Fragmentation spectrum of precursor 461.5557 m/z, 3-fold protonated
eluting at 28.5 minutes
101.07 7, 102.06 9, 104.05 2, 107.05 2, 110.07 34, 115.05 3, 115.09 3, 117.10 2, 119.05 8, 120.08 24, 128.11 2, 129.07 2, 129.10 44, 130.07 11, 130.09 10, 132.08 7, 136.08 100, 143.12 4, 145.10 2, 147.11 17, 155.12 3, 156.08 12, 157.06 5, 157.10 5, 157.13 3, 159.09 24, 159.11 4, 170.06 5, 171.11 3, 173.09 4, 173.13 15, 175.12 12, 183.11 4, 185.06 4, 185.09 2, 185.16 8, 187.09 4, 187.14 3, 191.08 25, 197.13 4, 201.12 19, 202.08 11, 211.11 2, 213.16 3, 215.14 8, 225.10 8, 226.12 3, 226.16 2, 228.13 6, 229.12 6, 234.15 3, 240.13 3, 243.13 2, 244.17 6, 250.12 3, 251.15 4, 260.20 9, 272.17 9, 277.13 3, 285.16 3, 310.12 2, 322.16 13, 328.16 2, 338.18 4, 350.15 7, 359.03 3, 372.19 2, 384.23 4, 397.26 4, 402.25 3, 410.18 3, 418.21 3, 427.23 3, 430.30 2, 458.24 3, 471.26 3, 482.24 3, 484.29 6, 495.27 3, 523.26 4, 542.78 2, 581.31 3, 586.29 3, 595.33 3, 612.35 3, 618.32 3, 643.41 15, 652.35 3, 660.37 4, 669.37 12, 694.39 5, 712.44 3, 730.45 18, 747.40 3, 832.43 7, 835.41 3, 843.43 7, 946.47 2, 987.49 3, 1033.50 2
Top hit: YWSNYGQSHLK (confident, 98%)
Elemental formula: C64H87N17O18
Bonds covered: 9 of 10
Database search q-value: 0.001
Observed mass: 1381.645 Da
Identified fragments: Q immonium at 101.07, H immonium at 110.07, y1-H2O at 129.10, y1-NH3 at 130.09, Y immonium at 136.08, y1 at 147.11, W immonium at 159.09, y2 at 260.20, a2 at 322.16, internal SHL at 338.18, b2 at 350.15, y3 at 397.26, internal GQSH at 410.18, y4 at 484.29, y5 at 612.35, y6 at 669.37, y7 at 832.43, y8 at 946.47, y9 at 1033.50

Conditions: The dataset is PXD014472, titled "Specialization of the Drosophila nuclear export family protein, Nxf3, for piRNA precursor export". Derived from Drosophila melanogaster. The study asks how piRNA precursors from dual-strand clusters in Drosophila ovaries are exported from the nucleus, and identifies Bootlegger and Nxf3 as required factors. Nxf3 was immunoprecipitated from wild-type ovaries and its co-purifying proteins were identified by mass spectrometry. Enzymatic digestion was performed using trypsin. Instrument: Q Exactive HF, HCD.